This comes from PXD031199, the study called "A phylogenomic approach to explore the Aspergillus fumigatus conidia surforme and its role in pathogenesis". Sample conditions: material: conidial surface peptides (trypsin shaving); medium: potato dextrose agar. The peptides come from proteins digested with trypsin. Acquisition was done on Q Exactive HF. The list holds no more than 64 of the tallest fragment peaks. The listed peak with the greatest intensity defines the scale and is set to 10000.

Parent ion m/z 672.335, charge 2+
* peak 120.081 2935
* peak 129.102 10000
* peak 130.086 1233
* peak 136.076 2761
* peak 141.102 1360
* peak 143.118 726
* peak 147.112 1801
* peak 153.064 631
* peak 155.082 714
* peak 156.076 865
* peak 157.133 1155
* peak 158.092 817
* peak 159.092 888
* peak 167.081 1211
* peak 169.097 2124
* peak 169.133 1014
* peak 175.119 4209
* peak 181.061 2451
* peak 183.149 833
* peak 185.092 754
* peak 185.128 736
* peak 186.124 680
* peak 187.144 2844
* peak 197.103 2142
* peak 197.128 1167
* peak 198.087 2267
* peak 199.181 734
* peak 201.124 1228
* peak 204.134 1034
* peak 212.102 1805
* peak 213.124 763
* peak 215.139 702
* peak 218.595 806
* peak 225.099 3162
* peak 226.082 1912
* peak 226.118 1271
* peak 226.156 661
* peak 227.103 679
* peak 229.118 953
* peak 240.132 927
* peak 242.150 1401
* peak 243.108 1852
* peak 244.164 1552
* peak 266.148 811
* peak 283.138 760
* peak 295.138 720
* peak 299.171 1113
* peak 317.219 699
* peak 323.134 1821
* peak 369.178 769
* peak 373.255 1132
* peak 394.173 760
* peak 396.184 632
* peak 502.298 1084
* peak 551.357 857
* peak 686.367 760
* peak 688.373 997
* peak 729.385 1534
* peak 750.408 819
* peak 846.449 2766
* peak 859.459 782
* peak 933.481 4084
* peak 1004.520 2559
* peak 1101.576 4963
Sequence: QNPASGTWEVVR
Probability correct: 90%
Mods: none | Molecular formula: C58H90N18O19 | Monoisotopic mass: 1342.6630 Da | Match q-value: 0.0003 | Order taken from the database: Q1-N2, G6-T7
Explained peaks: y10 = 1101.576, y1 = 175.119, y8 = 933.481, b2-18 = 225.099, y7 = 846.449, y9 = 1004.520, b2-17 = 226.082, b2 = 243.108, b3-17 = 323.134, y3 = 373.255, y4 = 502.298, y5 = 688.373, imm W = 159.092, y1-17 = 158.092, int NPA = 283.138, b4-17 = 394.173